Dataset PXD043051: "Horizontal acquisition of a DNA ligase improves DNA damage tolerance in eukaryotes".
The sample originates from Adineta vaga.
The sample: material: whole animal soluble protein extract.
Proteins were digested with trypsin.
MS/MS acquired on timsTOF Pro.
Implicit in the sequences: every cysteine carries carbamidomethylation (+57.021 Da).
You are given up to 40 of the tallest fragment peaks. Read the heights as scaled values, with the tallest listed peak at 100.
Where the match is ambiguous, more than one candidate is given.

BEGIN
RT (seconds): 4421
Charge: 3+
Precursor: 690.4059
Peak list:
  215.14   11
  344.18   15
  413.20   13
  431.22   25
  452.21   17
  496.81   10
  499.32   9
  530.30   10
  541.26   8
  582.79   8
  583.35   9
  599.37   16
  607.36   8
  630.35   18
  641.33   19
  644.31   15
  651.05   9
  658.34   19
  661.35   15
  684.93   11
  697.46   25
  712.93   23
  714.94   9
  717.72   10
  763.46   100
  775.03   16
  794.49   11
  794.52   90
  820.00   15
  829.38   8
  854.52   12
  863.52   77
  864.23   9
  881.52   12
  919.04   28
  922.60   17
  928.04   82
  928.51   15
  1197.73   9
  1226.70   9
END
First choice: TLESLTGAVFQKPPVIAAVK (0.90)
PTMs: none | Chemical formula: C96H161N23O27 | Monoisotopic mass: 2068.1932 Da | Precursor error: +1.3 ppm | Share of listed intensity explained: 66% | Bond coverage: 9 of 19 | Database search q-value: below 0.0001 | Observed mass: 2068.196 Da | Stretches of unproven order: T1-L2, G7-V9, F10-Q11, P14-K20
Annotated peaks: [(215.14, "b2"), (344.18, "b3"), (413.20, "b4-H2O"), (431.22, "b4"), (599.37, "y11++"), (697.46, "y7"), (712.93, "y14++"), (763.46, "y15++"), (794.52, "y8"), (820.00, "y16++"), (854.52, "y17-H2O++"), (863.52, "y17++"), (919.04, "y18-H2O++"), (922.60, "y9"), (928.04, "y18++"), (1197.73, "y11")]